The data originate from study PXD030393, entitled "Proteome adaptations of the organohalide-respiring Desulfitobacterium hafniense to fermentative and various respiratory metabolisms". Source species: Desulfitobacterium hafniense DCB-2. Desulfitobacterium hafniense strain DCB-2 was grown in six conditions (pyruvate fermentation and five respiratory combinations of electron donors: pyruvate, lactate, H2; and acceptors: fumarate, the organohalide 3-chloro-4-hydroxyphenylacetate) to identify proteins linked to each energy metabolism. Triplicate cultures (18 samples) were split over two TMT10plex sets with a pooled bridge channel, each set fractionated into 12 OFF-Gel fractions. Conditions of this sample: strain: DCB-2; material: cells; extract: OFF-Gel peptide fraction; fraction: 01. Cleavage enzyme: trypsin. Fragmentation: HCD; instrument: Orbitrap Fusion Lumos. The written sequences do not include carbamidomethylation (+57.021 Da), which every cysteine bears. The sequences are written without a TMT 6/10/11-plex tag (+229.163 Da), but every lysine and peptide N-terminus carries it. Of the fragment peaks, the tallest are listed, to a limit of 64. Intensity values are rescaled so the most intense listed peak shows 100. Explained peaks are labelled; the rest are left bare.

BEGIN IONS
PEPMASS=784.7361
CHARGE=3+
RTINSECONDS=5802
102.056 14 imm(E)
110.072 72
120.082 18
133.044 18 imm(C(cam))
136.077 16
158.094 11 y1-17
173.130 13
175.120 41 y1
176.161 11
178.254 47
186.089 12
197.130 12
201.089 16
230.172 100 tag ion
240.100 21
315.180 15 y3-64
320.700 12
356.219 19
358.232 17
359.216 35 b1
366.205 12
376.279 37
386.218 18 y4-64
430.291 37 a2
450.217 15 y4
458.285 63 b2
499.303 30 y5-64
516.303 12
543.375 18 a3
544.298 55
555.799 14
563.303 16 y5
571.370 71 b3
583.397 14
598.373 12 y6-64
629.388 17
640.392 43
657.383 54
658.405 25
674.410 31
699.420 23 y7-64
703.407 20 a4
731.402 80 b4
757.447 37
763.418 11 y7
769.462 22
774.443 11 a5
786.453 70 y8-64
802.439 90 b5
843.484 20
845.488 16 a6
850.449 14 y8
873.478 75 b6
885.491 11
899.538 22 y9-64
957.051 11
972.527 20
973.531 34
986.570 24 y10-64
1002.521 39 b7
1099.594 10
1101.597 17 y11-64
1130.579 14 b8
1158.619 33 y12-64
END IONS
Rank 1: EVICAAEQGDSLSTVLAGM(ox)R
How sure: 99%
Formula: C94[13C]4H167N26[15N]O35S2
Precursor error: +8.5 ppm
Share of listed intensity explained: 58%
Bonds covered: 13 of 19
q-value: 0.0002
From protein: Acyl-CoA dehydrogenase domain protein (Dhaf_4530, B8FWN3)
Protein positions: 542-561
Taxon: Desulfitobacterium hafniense